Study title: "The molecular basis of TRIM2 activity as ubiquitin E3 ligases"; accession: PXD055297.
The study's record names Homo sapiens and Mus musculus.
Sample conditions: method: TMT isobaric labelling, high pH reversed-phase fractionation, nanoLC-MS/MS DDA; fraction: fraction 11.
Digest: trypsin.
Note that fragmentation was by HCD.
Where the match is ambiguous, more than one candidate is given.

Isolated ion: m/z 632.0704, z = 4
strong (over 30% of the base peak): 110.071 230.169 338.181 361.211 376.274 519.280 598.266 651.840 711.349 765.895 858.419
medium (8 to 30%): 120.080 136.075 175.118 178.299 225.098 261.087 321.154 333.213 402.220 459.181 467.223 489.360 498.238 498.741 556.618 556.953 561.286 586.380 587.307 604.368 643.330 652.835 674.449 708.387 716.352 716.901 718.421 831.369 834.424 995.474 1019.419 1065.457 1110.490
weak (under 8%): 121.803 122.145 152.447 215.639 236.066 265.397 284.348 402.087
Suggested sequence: [TMT6plex]-MPEEDNK[TMT6plex]IDHFIMEYR 0.99
Mods: a TMT 6/10/11-plex tag on the N-terminus and a TMT 6/10/11-plex tag on K7; Molecular formula: C106[13C]8H175N25[15N]2O33S2; Theoretical neutral mass: 2524.2496 Da; Precursor error: +1.1 ppm; Matched intensity: 69%; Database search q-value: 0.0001; Source protein: FSD1-like protein (Fsd1l, Q8BYN5); Species: Mus musculus; Measured neutral mass: 2524.252 Da; Residues whose order the peaks leave open: P2-E3, N6-K7
Assigned peaks:
110.071	Imm-H
120.080	Imm-F
136.075	Imm-Y
175.118	y1
230.169	intact tag
321.154	y2-NH3
333.213	a1
338.181	y2
361.211	b1
467.223	y3
498.238	y7++
556.618	b10+++
556.953	b10+++ isotope
587.307	b3
598.266	y4
643.330	b12+++
651.840	b7++
708.387	b8++
711.349	y5
716.352	b4
765.895	b9++
831.369	b5
834.424	b10++
858.419	y6
995.474	y7
1110.490	y8